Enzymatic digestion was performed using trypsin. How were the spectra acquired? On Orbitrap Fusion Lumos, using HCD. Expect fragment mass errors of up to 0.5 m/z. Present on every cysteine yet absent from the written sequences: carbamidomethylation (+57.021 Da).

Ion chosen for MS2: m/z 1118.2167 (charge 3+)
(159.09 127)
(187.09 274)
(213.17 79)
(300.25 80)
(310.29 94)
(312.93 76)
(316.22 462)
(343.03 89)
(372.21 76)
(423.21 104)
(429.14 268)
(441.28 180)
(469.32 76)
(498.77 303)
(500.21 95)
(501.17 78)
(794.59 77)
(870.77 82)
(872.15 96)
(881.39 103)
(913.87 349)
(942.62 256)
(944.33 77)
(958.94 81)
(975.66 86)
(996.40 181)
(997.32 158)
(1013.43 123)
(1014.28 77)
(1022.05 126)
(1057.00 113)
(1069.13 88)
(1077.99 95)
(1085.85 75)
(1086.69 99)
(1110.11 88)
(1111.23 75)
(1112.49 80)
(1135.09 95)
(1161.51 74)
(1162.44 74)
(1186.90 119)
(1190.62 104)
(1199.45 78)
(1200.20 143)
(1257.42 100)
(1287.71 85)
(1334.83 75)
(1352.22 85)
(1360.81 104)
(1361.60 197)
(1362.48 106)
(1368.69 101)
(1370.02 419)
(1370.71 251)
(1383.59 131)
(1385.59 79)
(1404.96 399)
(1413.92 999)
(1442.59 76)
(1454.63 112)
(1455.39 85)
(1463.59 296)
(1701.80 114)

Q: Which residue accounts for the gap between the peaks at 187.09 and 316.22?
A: Gap: 129.13 | Match: glutamate (E) | Residue mass: 129.04

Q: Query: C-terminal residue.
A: Residue: arginine (R).

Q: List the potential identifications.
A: {"GEELVSPEDLLEWLRPFCADDAWPVRPR": 0.99}

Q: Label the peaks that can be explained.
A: 1413.92 b24++; 316.22 b3; 1370.02 y22++; 913.87 y22+++; 498.77 y8++; 1463.59 b25++; 187.09 b2; 429.14 b4; 942.62 y23+++; 996.40 y8; 441.28 y7++; 159.09 imm(W); 1013.43 y25+++; 1360.81 y22-H2O++; 881.39 y7 or y21+++; 872.15 y14++; 500.21 a5; 975.66 y24+++; 1199.45 y19++; 312.93 y5++

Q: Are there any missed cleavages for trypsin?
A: No missed cleavages.